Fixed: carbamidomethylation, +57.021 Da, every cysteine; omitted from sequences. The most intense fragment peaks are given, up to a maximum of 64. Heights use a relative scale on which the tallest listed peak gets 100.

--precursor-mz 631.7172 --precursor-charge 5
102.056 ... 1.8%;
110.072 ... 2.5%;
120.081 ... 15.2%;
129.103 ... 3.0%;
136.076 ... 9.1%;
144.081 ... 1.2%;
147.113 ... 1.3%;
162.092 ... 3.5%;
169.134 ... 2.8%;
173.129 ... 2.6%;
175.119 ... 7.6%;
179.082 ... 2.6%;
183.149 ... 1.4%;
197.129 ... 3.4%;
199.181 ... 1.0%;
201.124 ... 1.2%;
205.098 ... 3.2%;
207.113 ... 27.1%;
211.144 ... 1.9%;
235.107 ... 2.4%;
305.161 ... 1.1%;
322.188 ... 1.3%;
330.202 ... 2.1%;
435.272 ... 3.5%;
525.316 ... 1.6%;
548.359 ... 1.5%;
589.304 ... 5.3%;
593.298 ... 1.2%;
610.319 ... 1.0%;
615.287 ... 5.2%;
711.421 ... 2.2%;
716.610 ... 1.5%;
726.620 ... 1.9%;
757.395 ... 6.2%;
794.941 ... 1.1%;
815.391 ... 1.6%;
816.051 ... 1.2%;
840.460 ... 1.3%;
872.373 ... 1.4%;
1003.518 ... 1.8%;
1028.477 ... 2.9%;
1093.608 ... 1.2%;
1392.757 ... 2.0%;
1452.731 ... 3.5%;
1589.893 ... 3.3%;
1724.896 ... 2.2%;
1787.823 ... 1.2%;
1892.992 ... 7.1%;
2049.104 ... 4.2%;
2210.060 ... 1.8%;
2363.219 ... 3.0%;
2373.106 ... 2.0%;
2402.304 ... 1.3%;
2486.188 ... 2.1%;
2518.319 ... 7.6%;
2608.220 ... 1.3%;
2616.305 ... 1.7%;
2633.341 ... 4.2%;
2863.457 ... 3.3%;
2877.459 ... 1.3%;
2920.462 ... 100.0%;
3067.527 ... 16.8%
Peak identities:
immonium E: 102.056
immonium F: 120.081
immonium Y: 136.076
y1+: 175.119
int(FG): 205.098
a2+: 207.113
b2+: 235.107
y2-NH3+: 305.161
y2+: 322.188
y3+: 435.272
y4+: 548.359
y5+: 711.421
y11-NH3++: 757.395
b21+++: 815.391
y6+: 840.460
y7+: 1003.518
y13+: 1724.896
y15+: 1892.992
y16+: 2049.104
y20+: 2518.319
y21-NH3+: 2616.305
y21+: 2633.341
y23+: 2863.457
y24+: 2920.462
y25+: 3067.527
Candidate sequences:
  SFGTEDRPTDRPAPPREEIYEYIIFR: 99%
Mods: none | Formula: C142H212N38O44 | Monoisotopic mass: 3153.5520 Da | Mass error: -0.7 ppm | Intensity explained: 75% | Bonds covered: 15 of 25 | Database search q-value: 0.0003 | Protein match: Protein LSM14 homolog B (LSM14B, Q9BX40) | Organism: Homo sapiens | Precursor neutral mass: 3153.550 Da

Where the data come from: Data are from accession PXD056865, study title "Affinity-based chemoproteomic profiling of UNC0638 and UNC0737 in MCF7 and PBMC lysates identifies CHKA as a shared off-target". The sample derives from Homo sapiens. Sample conditions: strain: MCF7; material: whole cell lysate; extract: affinity pull-down on immobilised UNC0965 (biotinylated UNC0638). The digesting enzyme was trypsin. Measurements were performed with Q Exactive as the instrument. Fragment m/z values are singly charged equivalents where a charge could be assigned, and as recorded otherwise.